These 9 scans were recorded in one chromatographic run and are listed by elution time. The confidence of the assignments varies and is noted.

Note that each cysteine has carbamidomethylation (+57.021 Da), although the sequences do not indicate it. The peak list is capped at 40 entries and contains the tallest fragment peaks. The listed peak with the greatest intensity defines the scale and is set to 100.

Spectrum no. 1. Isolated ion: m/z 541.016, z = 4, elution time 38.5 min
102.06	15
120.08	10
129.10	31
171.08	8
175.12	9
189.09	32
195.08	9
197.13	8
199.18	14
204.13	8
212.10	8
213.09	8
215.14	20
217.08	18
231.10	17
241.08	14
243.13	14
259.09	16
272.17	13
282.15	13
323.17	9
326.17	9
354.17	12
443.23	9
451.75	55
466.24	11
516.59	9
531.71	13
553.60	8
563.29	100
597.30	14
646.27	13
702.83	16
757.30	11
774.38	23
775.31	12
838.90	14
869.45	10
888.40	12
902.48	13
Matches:
1. Q[Deamidated]EILESEEKGDPNKPSGFR (confidence 0.90)
Peak assignments:
  175.12 y1
  466.24 y4
  563.29 y5
  282.15 y5(2+)
  902.48 y8
  451.75 y8(2+)
  774.38 y14(2+)
  516.59 y14(3+)
  838.90 y15(2+)
  597.30 y16(3+)
  259.09 b2
  443.23 y8-NH3(2+)
  241.08 b2-H2O
  354.17 b3-H2O
  102.06 a1
  231.10 a2
  189.09 internal-ES-CO
  212.10 internal-PN
  213.09 internal-DP
  215.14 internal-EI-CO
  217.08 internal-ES
  243.13 internal-EI
  120.08 imm(F)

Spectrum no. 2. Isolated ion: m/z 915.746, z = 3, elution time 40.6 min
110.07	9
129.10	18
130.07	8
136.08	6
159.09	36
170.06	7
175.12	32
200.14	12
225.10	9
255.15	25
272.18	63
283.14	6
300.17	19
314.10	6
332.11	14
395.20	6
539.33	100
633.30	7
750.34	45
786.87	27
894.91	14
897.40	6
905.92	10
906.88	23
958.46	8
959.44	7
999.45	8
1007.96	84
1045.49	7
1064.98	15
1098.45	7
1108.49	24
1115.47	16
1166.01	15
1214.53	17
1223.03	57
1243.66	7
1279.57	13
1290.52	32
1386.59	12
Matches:
1. WLNDSNPETDNRQESPSQENIDR at M+1 (confidence 0.90)
Peak assignments:
  175.12 y1
  958.46 y8
  1045.49 y9
  786.87 y13(2+)
  894.91 y15(2+)
  959.44 y16(2+)
  1007.96 y17(2+)
  1064.98 y18(2+)
  1108.49 y19(2+)
  1166.01 y20(2+)
  1223.03 y21(2+)
  1279.57 y22(2+)
  300.17 b2
  999.45 y17-NH3(2+)
  1214.53 y21-NH3(2+)
  272.18 a2
  159.09 imm(W)

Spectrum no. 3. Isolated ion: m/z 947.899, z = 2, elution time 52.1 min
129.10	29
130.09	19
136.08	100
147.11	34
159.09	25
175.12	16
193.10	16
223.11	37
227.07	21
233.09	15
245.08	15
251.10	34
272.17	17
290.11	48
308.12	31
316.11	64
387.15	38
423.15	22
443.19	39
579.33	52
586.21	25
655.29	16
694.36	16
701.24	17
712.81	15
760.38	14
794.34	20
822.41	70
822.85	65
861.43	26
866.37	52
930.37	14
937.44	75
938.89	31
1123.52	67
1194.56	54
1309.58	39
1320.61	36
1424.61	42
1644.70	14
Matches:
1. YSGYDDAWDQDRFEK (confidence 0.99)
Peak assignments:
  147.11 y1
  579.33 y4
  694.36 y5
  822.41 y6
  937.44 y7
  1123.52 y8
  1194.56 y9
  1309.58 y10
  655.29 y10(2+)
  1424.61 y11
  712.81 y11(2+)
  794.34 y12(2+)
  1644.70 y13
  822.85 y13(2+)
  866.37 y14(2+)
  251.10 b2
  308.12 b3
  586.21 b5
  701.24 b6
  129.10 y1-H2O
  130.09 y1-NH3
  233.09 b2-H2O
  290.11 b3-H2O
  223.11 a2
  938.89 p-H2O(2+)
  423.15 internal-SGYD
  136.08 imm(Y)
  159.09 imm(W)

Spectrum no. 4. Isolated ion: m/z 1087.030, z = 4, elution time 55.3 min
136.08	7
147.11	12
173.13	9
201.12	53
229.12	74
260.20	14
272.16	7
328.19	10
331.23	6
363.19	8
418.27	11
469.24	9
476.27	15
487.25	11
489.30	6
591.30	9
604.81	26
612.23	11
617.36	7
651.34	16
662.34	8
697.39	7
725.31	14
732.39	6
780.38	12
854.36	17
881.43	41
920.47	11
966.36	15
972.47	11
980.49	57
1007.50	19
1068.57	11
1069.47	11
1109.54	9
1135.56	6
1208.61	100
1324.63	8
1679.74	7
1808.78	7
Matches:
1. [Acetyl]-GVTTFVNHPQVSSLLGEEDEEALHYLTKVEVTEFEDIK (confidence 0.60)
Peak assignments:
  147.11 y1
  260.20 y2
  651.34 y5
  780.38 y6
  881.43 y7
  980.49 y8
  1109.54 y9
  1208.61 y10
  604.81 y10(2+)
  1324.63 y22-H2O(2+)
  272.16 a3
  173.13 internal-VT-CO
  201.12 internal-VT
  229.12 internal-VE
  328.19 internal-VEV
  136.08 imm(Y)

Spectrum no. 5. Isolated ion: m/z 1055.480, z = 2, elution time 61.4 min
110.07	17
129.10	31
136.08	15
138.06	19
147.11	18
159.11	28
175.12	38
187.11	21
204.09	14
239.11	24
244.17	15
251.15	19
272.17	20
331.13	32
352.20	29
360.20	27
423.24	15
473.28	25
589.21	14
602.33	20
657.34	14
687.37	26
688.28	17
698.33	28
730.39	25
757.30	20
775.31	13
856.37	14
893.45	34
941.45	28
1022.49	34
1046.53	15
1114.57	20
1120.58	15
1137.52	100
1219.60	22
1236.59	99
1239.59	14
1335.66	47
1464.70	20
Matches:
1. SVTGGDEEVVDEYQELNAR (confidence 0.99)
Peak assignments:
  175.12 y1
  360.20 y3
  473.28 y4
  602.33 y5
  730.39 y6
  893.45 y7
  1022.49 y8
  1137.52 y9
  1236.59 y10
  1335.66 y11
  1464.70 y12
  187.11 b2
  775.31 b8
  757.30 b8-H2O
  856.37 b9-H2O
  159.11 a2
  331.13 internal-TGGD
  136.08 imm(Y)

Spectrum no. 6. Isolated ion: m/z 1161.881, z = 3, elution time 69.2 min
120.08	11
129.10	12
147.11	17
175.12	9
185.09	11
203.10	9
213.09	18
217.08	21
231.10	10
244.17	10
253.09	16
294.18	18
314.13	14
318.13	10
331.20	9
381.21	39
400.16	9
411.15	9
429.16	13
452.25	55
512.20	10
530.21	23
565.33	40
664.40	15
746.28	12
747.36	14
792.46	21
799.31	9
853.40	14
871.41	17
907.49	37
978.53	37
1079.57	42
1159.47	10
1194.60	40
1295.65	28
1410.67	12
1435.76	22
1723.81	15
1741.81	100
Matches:
1. [Acetyl]-SGLVTFQAFIDFMSRETTDTDTADQVIASFK (confidence 0.90)
Peak assignments:
  147.11 y1
  294.18 y2
  381.21 y3
  452.25 y4
  565.33 y5
  664.40 y6
  792.46 y7
  907.49 y8
  978.53 y9
  1079.57 y10
  1194.60 y11
  1295.65 y12
  1410.67 y13
  1741.81 y16
  871.41 y16(2+)
  129.10 y1-H2O
  747.36 y14-H2O(2+)
  1723.81 y16-H2O
  185.09 internal-TT-H2O
  203.10 internal-TT
  213.09 internal-ET-H2O
  217.08 internal-TD
  231.10 internal-ET
  318.13 internal-TTD
  120.08 imm(F)

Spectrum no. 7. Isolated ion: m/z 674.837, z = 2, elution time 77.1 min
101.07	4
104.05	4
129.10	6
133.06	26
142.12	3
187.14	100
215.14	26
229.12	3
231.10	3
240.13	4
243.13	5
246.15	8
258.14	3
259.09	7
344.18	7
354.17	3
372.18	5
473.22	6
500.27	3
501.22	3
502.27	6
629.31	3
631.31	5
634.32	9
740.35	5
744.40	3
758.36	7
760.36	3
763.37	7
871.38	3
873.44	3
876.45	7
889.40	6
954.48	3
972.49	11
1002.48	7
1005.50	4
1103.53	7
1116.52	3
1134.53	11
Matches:
1. TIEELEKEMLN (confidence 0.99)
Peak assignments:
  133.06 y1
  246.15 y2
  634.32 y5
  763.37 y6
  876.45 y7
  1005.50 y8
  1134.53 y9
  215.14 b2
  344.18 b3
  473.22 b4
  972.49 b8
  1103.53 b9
  229.12 y2-NH3
  1116.52 y9-H2O
  954.48 b8-H2O
  187.14 a2
  231.10 internal-EE-CO
  240.13 internal-EK-H2O
  243.13 internal-IE
  258.14 internal-EK
  259.09 internal-EE
  354.17 internal-IEE-H2O
  372.18 internal-IEE
  500.27 internal-ELEK
  501.22 internal-EELE
  502.27 internal-KEML
  104.05 imm(M)

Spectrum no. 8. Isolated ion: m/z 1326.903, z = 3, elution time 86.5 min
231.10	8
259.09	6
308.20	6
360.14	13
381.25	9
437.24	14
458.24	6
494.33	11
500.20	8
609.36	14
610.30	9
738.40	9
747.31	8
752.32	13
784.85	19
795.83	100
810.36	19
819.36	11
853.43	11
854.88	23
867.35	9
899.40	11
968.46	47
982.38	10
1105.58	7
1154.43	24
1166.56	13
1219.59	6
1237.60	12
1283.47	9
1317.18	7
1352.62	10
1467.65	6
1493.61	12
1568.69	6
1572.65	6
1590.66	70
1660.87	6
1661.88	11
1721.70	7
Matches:
1. [Acetyl]-LGLGIDEDDPTADDTSAAVTEEMPPLEGDDDTSRMEE (confidence 0.60)
Peak assignments:
  752.32 y6
  867.35 y7
  982.38 y8
  1154.43 y10
  1283.47 y11
  1493.61 y13
  747.31 y13(2+)
  1590.66 y14
  795.83 y14(2+)
  1721.70 y15
  259.09 y2-H2O
  1572.65 y14-H2O
  308.20 b3-H2O
  231.10 internal-TE
  360.14 internal-TEE
  437.24 internal-PPLE
  500.20 internal-PTADD

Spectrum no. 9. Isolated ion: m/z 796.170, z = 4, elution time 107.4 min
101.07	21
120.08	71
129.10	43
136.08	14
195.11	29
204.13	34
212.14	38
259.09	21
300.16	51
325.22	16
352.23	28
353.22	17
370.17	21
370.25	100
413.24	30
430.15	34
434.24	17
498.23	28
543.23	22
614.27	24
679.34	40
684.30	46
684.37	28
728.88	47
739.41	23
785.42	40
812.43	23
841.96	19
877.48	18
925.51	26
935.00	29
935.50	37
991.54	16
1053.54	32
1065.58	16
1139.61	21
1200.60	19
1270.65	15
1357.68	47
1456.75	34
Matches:
1. KIQPGSQQADFLDALIVSMDVIQHETIGK (confidence 0.99)
Peak assignments:
  204.13 y2
  684.37 y6
  812.43 y7
  925.51 y8
  1139.61 y10
  1270.65 y11
  1357.68 y12
  679.34 y12(2+)
  1456.75 y13
  728.88 y13(2+)
  785.42 y14(2+)
  841.96 y15(2+)
  877.48 y16(2+)
  935.00 y17(2+)
  991.54 y18(2+)
  370.25 b3
  739.41 b7
  434.24 b8(2+)
  1053.54 b10
  1200.60 b11
  129.10 y1-H2O
  352.23 b3-H2O
  353.22 b3-NH3
  300.16 internal-LDA
  370.17 internal-QPGS
  413.24 internal-LDAL
  498.23 internal-PGSQQ
  101.07 imm(Q)
  120.08 imm(F)
  935.50 y17(2+) 13C

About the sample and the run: The sample originates from Homo sapiens. The data were collected using HCD fragmentation.